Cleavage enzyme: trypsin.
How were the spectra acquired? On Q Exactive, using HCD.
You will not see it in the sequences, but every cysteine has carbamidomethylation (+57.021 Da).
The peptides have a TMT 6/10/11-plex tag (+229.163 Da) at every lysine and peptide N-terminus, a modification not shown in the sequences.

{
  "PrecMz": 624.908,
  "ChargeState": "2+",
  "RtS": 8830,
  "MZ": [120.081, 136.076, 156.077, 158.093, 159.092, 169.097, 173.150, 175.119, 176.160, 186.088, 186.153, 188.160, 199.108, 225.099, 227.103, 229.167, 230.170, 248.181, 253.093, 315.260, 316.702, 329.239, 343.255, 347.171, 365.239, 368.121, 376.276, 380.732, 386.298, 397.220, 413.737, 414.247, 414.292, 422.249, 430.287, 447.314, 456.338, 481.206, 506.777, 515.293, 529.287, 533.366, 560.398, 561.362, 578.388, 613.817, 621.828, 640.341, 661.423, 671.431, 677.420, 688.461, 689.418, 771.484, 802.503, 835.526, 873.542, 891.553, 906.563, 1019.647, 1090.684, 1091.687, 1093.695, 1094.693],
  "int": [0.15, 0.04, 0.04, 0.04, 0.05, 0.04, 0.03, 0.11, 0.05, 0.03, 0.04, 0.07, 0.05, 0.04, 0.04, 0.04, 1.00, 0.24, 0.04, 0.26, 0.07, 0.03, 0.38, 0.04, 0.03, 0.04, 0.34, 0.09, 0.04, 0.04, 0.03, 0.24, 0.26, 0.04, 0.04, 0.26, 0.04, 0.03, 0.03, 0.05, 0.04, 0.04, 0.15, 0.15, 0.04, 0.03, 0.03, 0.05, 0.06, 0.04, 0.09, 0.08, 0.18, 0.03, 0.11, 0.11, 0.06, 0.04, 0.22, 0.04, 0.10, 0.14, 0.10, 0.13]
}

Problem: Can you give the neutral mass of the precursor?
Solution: It is 1247.801 Da, since (m/z − 1.00728) × 2 gives that value.

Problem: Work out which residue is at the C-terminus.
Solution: The residue is lysine (K).

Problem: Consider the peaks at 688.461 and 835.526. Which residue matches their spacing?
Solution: Subtraction gives 147.065, which matches the residue mass of phenylalanine (F) (147.068).

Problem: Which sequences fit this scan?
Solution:
1. IAFQLAK (confidence 99%)

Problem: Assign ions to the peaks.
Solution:
376.276  y1 +K
447.314  y2 +A
560.398  y3 +L
688.461  y4 +Q
835.526  y5 +F
906.563  y6 +A
343.255  b1 +I
414.292  b2 +A
561.362  b3 +F
689.418  b4 +Q
802.503  b5 +L
873.542  b6 +A
430.287  y2-NH3
671.431  y4-NH3
315.260  a1
386.298  a2
533.366  a3
661.423  a4
347.171  int(AFQ)
120.081  immonium F
230.170  intact tag

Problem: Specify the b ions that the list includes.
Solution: b1, b2, b3, b4, b5 and b6.

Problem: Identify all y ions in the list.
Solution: y1, y2, y3, y4, y5 and y6.

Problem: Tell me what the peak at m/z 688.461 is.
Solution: The peak at m/z 688.461 belongs to y4, i.e. the last 4 residues (QLAK), charge 1+.

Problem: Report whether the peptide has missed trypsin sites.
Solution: Count: 0.